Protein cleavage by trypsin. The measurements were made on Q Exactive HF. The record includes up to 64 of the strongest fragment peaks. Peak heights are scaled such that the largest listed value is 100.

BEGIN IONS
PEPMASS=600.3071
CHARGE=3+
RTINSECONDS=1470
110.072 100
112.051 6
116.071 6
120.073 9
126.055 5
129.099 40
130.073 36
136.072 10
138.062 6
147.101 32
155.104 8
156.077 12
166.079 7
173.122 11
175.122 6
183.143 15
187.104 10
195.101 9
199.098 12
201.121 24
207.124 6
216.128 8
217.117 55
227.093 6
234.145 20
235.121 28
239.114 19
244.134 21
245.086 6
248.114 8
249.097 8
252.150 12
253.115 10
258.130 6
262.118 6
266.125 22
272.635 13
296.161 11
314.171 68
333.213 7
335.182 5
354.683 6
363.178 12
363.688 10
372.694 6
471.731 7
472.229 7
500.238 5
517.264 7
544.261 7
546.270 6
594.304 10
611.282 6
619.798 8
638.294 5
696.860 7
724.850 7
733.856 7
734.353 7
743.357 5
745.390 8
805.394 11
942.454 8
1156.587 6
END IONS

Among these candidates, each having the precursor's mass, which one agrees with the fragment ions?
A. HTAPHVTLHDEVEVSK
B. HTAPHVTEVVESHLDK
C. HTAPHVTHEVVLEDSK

It's A: HTAPHVTLHDEVEVSK.

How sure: almost certain
Fragment matches:
immonium H	110.072
y2-NH3+	217.117
y2+	234.145
b2+	239.114
b5++	272.635
y7+	805.394
b7-H2O++	363.688
parent-H2O+++	594.304
b4-H2O++	195.101
b11++	619.798
y8+	942.454
y13++	745.390
b5+	544.261
y3+	333.213
b13-H2O++	724.850
b13++ iso1	734.353
b13++	733.856
y12++	696.860
y8++ iso1	472.229
y8++	471.731
y10+	1156.587
b10-H2O++	546.270
b7++	372.694